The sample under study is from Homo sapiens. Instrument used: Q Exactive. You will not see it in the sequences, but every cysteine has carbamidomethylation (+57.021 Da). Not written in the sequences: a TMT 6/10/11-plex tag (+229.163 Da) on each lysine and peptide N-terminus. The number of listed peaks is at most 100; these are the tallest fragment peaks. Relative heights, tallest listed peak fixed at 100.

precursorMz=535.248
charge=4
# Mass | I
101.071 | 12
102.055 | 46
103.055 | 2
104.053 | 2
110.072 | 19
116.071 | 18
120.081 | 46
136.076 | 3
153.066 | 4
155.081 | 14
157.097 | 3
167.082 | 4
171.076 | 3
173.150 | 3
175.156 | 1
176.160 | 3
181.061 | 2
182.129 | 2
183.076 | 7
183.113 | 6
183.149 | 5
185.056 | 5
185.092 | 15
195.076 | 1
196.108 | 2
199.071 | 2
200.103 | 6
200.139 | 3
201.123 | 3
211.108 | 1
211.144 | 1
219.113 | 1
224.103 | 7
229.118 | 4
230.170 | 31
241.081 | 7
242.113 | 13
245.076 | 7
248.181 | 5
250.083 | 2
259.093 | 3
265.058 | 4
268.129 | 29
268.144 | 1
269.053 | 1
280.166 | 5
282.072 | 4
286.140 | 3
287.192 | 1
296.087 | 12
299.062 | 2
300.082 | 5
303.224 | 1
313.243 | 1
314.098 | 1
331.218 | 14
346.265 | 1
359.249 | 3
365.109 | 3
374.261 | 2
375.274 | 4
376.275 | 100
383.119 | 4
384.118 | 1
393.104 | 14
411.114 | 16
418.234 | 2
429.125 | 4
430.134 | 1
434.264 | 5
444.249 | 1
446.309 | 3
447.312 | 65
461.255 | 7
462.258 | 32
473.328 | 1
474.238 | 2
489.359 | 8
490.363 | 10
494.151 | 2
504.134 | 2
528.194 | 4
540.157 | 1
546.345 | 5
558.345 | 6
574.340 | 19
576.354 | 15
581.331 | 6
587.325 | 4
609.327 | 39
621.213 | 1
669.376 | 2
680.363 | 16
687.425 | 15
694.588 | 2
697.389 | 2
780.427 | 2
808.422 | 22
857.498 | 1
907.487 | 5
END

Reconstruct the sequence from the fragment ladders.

Since the precursor at m/z 535.248 has charge 4+, its neutral mass is 2136.963 Da.

y series from the C-terminal end, starting value H2O + H+ (19.018):
y1 376.275: +357.257 = K(+229.16)
y2 447.312: +71.037 = A
y3 576.354: +129.042 = E
Gap from the last y ion to MH+: 1561.62 = a gap (residues unknown)

Reading from the N-terminal end, the b series starts at a proton (1.007):
b1 331.218: +330.211 = T with the terminal +229.16
b2 462.258: +131.040 = M
b3 609.327: +147.069 = F
b4 680.363: +71.036 = A
b5 808.422: +128.059 = Q
b6 907.487: +99.065 = V

From b 907.487, y 576.354 and the neutral mass: 655.14 = a gap (residues unknown)

Sequence with mass gaps: TMFAQV[655.14]EAK.

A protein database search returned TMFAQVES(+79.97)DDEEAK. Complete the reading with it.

655.14 Da is ES(+79.97)DDE, whose residues add up to 655.137.
Whole peptide: calculated 2136.969 Da, measured 2136.963.

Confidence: 0.99
Ions assigned: 376.275 y1; 447.312 y2; 576.354 y3; 331.218 b1; 462.258 b2; 609.327 b3; 680.363 b4; 808.422 b5; 907.487 b6; 359.249 y1-NH3; 558.345 y3-H2O; 280.166 y3-NH3^2; 444.249 b2-H2O; 303.224 a1; 434.264 a2; 581.331 a3; 780.427 a5; 200.103 int(AQ); 201.123 int(VE-CO); 211.108 int(VE-H2O); 219.113 int(FA); 229.118 int(VE); 241.081 int(EE-H2O); 245.076 int(DE); 259.093 int(EE); 101.071 imm. Q; 102.055 imm. E; 104.053 imm. M; 120.081 imm. F; 230.170 whole tag